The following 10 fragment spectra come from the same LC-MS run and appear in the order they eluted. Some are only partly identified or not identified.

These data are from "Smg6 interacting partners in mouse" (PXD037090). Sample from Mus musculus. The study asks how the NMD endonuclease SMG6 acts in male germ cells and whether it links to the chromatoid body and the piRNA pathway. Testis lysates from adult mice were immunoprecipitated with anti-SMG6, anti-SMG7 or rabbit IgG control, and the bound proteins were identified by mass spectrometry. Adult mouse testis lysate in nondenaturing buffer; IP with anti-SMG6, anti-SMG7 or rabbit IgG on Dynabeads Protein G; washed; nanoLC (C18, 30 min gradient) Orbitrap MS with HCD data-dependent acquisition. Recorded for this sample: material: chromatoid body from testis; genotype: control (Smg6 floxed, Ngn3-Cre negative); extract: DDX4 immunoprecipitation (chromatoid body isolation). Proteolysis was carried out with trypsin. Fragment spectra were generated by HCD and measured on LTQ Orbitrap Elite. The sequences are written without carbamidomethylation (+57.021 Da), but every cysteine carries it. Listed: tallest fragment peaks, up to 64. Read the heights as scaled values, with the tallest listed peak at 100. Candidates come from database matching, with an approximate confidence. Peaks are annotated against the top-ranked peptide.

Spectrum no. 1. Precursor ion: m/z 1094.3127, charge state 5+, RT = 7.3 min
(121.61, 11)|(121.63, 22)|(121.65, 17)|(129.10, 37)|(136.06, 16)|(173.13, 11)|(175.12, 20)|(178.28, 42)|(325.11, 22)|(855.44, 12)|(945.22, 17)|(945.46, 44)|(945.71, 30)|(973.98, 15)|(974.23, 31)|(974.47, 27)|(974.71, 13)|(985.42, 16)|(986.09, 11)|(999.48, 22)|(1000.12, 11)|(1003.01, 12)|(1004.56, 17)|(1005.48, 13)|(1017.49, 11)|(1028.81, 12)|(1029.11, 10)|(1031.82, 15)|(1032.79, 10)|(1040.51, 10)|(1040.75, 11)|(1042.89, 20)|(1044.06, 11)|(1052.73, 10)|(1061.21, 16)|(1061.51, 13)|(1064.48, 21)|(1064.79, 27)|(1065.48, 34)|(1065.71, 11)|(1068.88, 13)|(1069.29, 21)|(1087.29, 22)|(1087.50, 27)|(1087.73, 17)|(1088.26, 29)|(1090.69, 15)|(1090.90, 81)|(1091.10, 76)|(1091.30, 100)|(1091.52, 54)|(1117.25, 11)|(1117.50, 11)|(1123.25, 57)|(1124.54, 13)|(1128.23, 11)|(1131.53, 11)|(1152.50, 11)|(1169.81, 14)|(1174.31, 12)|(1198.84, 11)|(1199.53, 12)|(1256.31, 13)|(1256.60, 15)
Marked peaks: none made
Leading candidate: unidentified

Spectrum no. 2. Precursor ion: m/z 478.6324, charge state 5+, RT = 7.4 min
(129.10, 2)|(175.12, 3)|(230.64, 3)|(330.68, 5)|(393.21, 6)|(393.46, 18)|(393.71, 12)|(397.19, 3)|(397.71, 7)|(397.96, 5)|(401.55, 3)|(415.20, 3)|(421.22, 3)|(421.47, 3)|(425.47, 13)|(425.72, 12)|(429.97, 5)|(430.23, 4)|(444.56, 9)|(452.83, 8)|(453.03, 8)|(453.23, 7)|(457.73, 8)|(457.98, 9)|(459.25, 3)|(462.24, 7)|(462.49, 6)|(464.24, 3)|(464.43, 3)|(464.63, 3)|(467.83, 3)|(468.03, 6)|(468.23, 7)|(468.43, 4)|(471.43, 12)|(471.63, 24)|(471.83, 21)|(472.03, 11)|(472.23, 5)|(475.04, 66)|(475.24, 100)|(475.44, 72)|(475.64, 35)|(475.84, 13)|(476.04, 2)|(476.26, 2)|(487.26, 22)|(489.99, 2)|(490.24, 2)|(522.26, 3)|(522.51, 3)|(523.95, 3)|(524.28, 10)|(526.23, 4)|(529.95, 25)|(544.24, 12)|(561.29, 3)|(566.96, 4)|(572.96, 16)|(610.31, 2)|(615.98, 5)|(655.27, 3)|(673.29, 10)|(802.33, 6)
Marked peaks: none made
Leading candidate: no reliable match

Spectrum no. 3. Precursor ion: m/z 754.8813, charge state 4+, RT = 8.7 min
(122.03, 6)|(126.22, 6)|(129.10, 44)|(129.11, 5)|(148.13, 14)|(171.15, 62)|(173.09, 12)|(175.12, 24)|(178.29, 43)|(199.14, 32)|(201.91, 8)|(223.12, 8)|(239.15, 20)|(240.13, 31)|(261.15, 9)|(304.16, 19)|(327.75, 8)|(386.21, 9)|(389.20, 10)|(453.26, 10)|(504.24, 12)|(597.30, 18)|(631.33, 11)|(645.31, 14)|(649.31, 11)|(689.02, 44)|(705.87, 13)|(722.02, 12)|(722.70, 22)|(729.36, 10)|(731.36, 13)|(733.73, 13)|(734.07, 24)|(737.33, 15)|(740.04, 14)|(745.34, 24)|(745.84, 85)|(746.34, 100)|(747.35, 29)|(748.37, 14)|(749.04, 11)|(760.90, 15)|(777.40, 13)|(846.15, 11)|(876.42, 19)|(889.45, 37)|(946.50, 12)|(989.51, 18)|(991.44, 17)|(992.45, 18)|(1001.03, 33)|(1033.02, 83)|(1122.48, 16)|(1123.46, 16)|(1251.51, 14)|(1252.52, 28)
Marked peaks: none made
Leading candidate: no confident match

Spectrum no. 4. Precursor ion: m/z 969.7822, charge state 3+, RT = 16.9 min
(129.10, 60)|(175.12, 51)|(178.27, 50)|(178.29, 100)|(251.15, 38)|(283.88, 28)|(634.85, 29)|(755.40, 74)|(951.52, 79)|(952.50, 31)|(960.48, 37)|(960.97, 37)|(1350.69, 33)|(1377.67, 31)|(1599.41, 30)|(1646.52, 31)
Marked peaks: y(1) at 175.12; y(9) at 960.48
Leading candidate: KVHGYMPGDQVWQFCNASQELEGAR
How sure: about even
Runners-up: -

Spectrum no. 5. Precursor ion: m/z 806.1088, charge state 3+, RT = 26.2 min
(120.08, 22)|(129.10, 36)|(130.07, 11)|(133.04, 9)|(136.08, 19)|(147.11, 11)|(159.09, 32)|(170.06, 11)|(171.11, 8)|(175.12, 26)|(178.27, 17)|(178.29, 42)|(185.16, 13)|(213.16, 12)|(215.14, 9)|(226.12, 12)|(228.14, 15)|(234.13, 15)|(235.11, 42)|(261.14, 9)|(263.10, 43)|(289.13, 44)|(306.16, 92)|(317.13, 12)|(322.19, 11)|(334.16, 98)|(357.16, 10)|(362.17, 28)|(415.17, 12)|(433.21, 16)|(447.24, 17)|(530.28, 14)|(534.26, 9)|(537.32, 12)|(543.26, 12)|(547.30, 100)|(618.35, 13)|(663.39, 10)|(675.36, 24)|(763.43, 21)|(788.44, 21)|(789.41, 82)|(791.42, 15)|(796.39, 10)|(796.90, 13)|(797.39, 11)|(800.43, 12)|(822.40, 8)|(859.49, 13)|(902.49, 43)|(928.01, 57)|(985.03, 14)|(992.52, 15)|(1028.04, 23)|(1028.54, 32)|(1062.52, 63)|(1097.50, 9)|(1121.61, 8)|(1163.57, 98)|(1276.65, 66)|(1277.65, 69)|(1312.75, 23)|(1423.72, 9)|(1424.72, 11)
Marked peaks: none made
Leading candidate: unidentified
Some peaks fit a peptide that may have been co-isolated: WFLTCINQPQFR (2+), giving y(1) at 175.12; y(2) at 322.19; b(2) at 334.16; b(3) at 447.24; y(4) at 547.30; y(5) at 675.36; y(7) at 902.49; y(8) at 1062.52; y(9) at 1163.57; y(10) at 1276.65; y(11) at 1423.72

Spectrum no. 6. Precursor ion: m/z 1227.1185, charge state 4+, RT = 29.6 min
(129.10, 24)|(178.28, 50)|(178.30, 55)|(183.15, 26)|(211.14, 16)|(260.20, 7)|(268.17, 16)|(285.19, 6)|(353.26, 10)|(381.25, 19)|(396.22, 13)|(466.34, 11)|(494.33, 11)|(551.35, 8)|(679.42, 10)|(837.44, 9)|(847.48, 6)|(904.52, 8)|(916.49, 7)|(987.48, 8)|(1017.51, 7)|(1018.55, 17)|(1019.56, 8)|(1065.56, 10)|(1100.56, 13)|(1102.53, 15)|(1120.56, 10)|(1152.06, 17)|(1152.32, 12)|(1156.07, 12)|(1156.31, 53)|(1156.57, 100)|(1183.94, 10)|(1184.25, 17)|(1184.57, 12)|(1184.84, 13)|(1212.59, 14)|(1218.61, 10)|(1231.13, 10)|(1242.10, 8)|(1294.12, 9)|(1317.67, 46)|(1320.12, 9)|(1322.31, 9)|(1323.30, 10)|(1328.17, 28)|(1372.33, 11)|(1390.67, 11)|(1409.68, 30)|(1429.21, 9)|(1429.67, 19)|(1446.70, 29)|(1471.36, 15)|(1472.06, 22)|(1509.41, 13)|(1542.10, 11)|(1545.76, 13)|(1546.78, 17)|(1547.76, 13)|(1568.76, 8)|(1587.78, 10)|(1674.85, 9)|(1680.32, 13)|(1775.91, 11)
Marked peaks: none made
Leading candidate: no peptide assigned

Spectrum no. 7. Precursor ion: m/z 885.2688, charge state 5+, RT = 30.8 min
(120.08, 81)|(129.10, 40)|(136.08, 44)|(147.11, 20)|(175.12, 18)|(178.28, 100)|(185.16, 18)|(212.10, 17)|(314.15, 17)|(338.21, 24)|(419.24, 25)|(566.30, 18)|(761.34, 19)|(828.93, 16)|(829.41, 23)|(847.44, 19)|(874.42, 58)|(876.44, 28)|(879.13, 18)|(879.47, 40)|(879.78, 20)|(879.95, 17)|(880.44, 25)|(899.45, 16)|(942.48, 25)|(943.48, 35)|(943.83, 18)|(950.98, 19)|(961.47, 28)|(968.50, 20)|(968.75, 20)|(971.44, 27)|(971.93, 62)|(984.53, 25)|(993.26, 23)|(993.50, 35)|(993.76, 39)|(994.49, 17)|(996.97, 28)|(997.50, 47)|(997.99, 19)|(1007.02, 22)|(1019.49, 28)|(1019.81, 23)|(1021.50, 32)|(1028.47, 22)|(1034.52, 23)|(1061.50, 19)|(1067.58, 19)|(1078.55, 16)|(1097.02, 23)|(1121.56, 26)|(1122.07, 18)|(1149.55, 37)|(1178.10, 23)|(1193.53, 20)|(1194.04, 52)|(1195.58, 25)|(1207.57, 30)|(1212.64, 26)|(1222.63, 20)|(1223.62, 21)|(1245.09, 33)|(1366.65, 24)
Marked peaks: none made
Leading candidate: no reliable match

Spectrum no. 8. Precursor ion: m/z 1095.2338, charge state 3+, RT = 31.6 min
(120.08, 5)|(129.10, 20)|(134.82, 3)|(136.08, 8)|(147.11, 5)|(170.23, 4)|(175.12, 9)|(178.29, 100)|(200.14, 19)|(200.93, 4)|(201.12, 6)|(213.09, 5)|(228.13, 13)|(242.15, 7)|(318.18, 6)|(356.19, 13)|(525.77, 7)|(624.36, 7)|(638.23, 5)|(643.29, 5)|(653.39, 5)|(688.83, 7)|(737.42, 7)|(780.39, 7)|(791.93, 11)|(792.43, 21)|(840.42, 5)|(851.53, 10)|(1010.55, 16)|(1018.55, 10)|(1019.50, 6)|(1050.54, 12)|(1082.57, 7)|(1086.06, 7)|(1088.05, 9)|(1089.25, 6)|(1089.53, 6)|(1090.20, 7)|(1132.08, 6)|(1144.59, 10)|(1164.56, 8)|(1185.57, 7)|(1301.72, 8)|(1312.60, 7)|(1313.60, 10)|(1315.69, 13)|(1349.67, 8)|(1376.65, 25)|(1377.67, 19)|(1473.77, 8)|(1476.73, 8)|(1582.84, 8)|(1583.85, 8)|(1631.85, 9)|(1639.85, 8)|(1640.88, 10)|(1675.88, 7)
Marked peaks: y(1) at 175.12; y(9) at 1050.54; y(9)^2 at 525.77; y(12) at 1376.65; y(12)^2 at 688.83; b(2) at 228.13; b(3) at 356.19; a(2) at 200.14; immonium F at 120.08; immonium Y at 136.08
Leading candidate: NIQVDEANLLTWQGLIVPDNPPYDKGAFR
How sure: about even
Runners-up: -

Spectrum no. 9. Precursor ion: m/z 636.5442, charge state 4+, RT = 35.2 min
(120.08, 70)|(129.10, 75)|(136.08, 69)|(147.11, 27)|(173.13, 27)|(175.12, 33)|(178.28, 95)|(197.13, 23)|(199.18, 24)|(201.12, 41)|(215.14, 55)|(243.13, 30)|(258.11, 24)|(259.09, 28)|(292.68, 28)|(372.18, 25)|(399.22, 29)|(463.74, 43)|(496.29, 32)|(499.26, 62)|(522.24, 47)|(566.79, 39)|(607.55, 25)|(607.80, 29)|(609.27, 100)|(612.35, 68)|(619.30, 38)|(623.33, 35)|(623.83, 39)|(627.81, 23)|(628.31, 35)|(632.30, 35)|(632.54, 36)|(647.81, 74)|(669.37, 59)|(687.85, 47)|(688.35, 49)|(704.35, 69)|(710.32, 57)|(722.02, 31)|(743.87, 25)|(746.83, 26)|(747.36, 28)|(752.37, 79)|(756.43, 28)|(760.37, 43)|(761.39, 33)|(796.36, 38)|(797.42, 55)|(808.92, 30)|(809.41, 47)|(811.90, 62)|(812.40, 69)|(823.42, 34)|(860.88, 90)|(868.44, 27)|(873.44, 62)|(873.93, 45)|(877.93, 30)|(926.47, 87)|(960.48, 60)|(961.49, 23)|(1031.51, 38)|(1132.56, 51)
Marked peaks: none made
Leading candidate: unassigned
Some peaks fit a peptide that may have been co-isolated: VRDQLGQELEELTASLFEEAHK (4+), giving y(1) at 147.11; b(4) at 499.26; b(5) at 612.35; b(6) at 669.37; y(6) at 760.37; y(7) at 873.44; b(8) at 926.47; y(8) at 960.48; y(10) at 1132.56

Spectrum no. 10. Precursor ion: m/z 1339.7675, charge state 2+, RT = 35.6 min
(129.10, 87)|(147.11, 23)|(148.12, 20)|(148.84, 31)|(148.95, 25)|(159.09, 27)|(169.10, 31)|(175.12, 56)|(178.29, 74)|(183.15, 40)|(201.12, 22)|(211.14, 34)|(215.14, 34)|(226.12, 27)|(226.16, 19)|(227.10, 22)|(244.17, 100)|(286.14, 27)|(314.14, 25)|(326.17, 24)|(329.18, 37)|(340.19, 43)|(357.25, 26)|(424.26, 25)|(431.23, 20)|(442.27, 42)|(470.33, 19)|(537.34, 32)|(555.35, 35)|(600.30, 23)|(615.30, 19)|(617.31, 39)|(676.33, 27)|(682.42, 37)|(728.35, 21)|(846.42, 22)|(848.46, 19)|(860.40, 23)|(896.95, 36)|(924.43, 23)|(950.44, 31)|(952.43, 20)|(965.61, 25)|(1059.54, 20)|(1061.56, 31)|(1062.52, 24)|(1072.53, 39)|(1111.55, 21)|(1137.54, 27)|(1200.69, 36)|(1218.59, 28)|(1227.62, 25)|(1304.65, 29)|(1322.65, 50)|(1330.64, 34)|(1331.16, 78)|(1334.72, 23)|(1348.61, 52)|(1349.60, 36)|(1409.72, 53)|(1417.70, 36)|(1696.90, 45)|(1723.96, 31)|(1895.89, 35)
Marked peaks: y(1) at 147.11; y(2) at 244.17; y(3) at 357.25; y(4) at 470.33; y(6) at 682.42; y(12) at 1409.72; y(15)^2 at 848.46; b(4) at 329.18; b(5) at 442.27; b(6) at 555.35; y(1)-18 at 129.10; y(2)-18 at 226.16; y(11)-18 at 1334.72; b(5)-18 at 424.26; b(6)-18 at 537.34; b(10)-18 at 965.61; internal PDL at 326.17; immonium W at 159.09
Leading candidate: ATVGILITTIASKGELQNWPDLLPK
How sure: highly likely
Runners-up: -
Theoretical neutral mass: 2677.5055 Da | Explained intensity: 30% | Protein match: Transportin-1 (Tnpo1, Q8BFY9)